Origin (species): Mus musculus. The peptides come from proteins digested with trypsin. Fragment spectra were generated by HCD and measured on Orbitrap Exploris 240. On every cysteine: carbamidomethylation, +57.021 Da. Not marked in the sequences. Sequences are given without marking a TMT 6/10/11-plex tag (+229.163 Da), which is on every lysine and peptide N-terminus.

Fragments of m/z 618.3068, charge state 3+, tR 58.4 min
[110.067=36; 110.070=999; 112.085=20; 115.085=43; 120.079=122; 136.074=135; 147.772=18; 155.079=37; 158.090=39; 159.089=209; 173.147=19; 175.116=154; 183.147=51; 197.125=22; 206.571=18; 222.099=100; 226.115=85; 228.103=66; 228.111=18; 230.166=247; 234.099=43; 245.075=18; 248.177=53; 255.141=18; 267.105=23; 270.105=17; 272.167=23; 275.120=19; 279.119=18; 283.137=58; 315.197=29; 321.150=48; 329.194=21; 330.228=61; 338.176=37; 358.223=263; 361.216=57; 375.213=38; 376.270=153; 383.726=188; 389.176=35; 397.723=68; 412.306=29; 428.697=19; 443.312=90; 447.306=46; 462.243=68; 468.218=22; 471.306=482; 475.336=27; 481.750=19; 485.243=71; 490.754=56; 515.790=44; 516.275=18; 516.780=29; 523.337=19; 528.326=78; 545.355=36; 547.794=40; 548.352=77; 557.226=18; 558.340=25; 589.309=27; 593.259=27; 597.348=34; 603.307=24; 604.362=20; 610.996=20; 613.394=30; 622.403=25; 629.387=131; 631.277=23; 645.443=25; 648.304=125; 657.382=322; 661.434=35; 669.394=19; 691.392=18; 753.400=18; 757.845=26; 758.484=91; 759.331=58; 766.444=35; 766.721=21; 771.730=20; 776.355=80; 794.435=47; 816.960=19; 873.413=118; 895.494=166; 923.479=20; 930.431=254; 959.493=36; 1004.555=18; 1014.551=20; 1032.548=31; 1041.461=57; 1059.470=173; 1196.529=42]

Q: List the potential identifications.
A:
1. QLWHEGPQYFYR (confidence 99%)

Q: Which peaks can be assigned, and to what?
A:
y1	175.12
y2	338.18
y3	485.24
y4	648.30
y5	776.36
y6	873.41
y7	930.43
y8	1059.47
y9	1196.53
b1	358.22
b2	471.31
b3	657.38
b4	794.44
b4(2+)	397.72
b5	923.48
b5(2+)	462.24
b6(2+)	490.75
b8(2+)	603.31
y1-17	158.09
y2-17	321.15
y3-17	468.22
y4-17	631.28
y5-17	759.33
y6-17(2+)	428.70
y8-18	1041.46
b6-18(2+)	481.75
a1	330.23
a2	443.31
a3	629.39
a4	766.44
internal-GP	155.08
internal-PQ	226.12
internal-HE	267.11
internal-GPQ	283.14
internal-PQY	389.18
H immonium	110.07
R-17 immonium	112.09
F immonium	120.08
Y immonium	136.07
W immonium	159.09
tag ion	230.17

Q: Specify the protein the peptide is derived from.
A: Solute carrier family 25, member 53 (Slc25a53, A2AF28), residues 108 to 119.

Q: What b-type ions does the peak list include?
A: b1, b2, b3, b4, b5, b6 and b8.

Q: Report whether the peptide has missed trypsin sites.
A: None present.